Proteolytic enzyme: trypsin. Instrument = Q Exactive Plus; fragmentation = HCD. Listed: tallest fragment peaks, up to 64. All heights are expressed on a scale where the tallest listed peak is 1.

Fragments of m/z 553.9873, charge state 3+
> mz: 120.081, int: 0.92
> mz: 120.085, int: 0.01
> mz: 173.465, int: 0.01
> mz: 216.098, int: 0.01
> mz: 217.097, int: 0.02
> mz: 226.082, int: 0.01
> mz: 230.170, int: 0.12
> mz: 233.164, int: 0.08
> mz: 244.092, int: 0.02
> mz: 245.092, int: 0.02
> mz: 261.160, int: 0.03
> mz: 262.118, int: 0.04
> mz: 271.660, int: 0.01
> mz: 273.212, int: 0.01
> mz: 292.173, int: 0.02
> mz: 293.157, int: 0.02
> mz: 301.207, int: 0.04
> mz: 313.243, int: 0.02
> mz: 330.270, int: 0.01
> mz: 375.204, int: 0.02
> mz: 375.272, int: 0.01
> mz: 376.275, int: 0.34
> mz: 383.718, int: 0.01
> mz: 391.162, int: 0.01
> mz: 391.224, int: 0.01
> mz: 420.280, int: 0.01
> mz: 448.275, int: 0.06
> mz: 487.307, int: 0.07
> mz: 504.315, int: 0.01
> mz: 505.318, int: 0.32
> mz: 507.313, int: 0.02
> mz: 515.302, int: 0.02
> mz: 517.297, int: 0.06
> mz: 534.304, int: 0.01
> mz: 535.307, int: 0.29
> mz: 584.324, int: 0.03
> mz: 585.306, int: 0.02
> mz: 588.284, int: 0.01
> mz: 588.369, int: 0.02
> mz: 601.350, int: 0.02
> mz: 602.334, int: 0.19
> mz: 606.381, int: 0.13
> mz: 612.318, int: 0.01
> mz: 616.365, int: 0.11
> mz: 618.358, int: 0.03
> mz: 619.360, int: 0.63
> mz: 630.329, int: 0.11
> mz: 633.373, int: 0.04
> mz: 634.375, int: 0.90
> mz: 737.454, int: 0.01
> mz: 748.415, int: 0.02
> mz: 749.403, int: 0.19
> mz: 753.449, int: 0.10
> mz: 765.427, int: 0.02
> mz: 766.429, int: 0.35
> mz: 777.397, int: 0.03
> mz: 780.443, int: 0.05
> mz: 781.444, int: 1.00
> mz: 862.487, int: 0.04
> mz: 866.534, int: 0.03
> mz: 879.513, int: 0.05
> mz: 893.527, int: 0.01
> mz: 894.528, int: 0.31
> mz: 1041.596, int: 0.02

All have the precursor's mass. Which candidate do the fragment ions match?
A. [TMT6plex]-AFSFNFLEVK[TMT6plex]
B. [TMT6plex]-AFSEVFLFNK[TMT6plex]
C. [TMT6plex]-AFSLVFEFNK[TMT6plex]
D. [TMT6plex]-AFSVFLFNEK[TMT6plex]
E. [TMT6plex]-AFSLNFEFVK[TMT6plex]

D fits best. b and y ions matched in the spectrum: 4 for A, 4 for B, 7 for C, 13 for D and 4 for E.

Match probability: 0.99
Explained peaks: y1 at 376.28, y2 at 505.32, y3 at 619.36, y4 at 766.43, y4++ at 383.72, y5 at 879.51, b1 at 301.21, b2 at 448.28, b3 at 535.31, b4 at 634.38, b5 at 781.44, b6 at 894.53, b7 at 1041.60, y2-H2O at 487.31, y3-H2O at 601.35, y3-NH3 at 602.33, y4-H2O at 748.42, y4-NH3 at 749.40, y4-NH3++ at 375.20, y5-NH3 at 862.49, b3-H2O at 517.30, b4-H2O at 616.37, a1 at 273.21, a2 at 420.28, a3 at 507.31, a4 at 606.38, a5 at 753.45, a6 at 866.53, internal NE-CO at 216.10, internal NE-H2O at 226.08, internal FL-CO at 233.16, internal NE at 244.09, internal FL at 261.16, internal FN at 262.12, internal FNE at 391.16, imm(F) at 120.08, intact tag at 230.17